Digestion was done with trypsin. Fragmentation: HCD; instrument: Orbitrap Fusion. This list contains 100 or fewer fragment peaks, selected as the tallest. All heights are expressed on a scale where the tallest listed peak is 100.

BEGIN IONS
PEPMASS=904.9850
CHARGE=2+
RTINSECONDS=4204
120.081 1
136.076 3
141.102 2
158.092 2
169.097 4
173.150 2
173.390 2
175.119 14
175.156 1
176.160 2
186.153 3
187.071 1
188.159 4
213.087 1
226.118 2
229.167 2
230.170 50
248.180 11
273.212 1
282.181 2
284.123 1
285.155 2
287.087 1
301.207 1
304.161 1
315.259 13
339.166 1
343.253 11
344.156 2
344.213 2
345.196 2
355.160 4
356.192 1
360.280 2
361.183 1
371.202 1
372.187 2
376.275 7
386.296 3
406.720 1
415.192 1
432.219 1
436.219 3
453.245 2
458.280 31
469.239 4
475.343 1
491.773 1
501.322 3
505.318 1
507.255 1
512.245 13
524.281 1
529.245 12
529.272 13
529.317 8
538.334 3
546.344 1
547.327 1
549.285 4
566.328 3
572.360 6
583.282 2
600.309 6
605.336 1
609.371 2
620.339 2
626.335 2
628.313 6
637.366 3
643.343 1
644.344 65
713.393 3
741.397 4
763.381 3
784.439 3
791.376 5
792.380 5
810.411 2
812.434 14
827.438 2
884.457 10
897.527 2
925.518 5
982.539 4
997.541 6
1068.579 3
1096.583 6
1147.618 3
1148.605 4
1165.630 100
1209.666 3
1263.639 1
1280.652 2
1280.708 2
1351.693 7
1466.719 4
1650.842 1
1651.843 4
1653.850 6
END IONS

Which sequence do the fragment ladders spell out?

For precursor m/z 904.9850 and charge 2+: neutral mass 1807.955 Da.

Take water plus a proton (19.018) as the start and read the y series from the C-terminus:
y1 175.119: +156.101 = R
y2 304.161: +129.042 = E
y3 361.183: +57.022 = G
y4 432.219: +71.036 = A
y5 529.272: +97.053 = P
y6 600.309: +71.037 = A
y7 713.393: +113.084 = L/I
y8 827.438: +114.045 = N
y9 884.457: +57.019 = G
y10 997.541: +113.084 = L/I
y11 1068.579: +71.038 = A
y12 1165.630: +97.051 = P
y13 1280.652: +115.022 = D
y14 1351.693: +71.041 = A
y15 1466.719: +115.026 = D
Subtract the last y ion from the whole peptide (MH+): 342.24 = L/I with the terminal +229.16

Reading the b ions from the N-terminus, with a proton (1.007) as the start:
b1 343.253: +342.246 = L/I with the terminal +229.16
b2 458.280: +115.027 = D
b3 529.317: +71.037 = A
b4 644.344: +115.027 = D
b5 741.397: +97.053 = P
b6 812.434: +71.037 = A
b7 925.518: +113.084 = L/I
b8 982.539: +57.021 = G
b9 1096.583: +114.044 = N
b10 1209.666: +113.083 = L/I
b11 1280.708: +71.042 = A

The peptide in the match is (tmt)-IDADPAIGNLAPAGER, at 1807.963 Da by calculation. The steps do not tell L from I, so the letters chosen there are not shown by the ladders.

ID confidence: very high, 99%
Assigned peaks:
m/z 141.102: internal PA-CO
m/z 158.092: y1-NH3+
m/z 169.097: internal PA
m/z 175.119: y1+
m/z 187.071: internal DA
m/z 213.087: internal DP
m/z 226.118: internal PAG
m/z 230.170: tag ion
m/z 282.181: internal PAI
m/z 284.123: internal ADP
m/z 285.155: internal IGN
m/z 304.161: y2+
m/z 315.259: a1+
m/z 343.253: b1+
m/z 344.156: y3-NH3+
m/z 355.160: internal ADPA
m/z 356.192: internal AIGN
m/z 361.183: y3+
m/z 415.192: y4-NH3+
m/z 432.219: y4+
m/z 453.245: internal PAIGN
m/z 458.280: b2+
m/z 501.322: a3+
m/z 512.245: y5-NH3+
m/z 529.272: y5+
m/z 529.317: b3+
m/z 566.328: internal PAIGNL
m/z 583.282: y6-NH3+
m/z 600.309: y6+
m/z 626.335: b4-H2O+
m/z 644.344: b4+
m/z 713.393: y7+
m/z 741.397: b5+
m/z 784.439: a6+
m/z 810.411: y8-NH3+
m/z 812.434: b6+
m/z 827.438: y8+
m/z 884.457: y9+
m/z 897.527: a7+
m/z 925.518: b7+
m/z 982.539: b8+
m/z 997.541: y10+
m/z 1068.579: y11+
m/z 1096.583: b9+
m/z 1147.618: y12-H2O+
m/z 1148.605: y12-NH3+
m/z 1165.630: y12+
m/z 1209.666: b10+
m/z 1263.639: y13-NH3+
m/z 1280.652: y13+
m/z 1280.708: b11+
m/z 1351.693: y14+
m/z 1466.719: y15+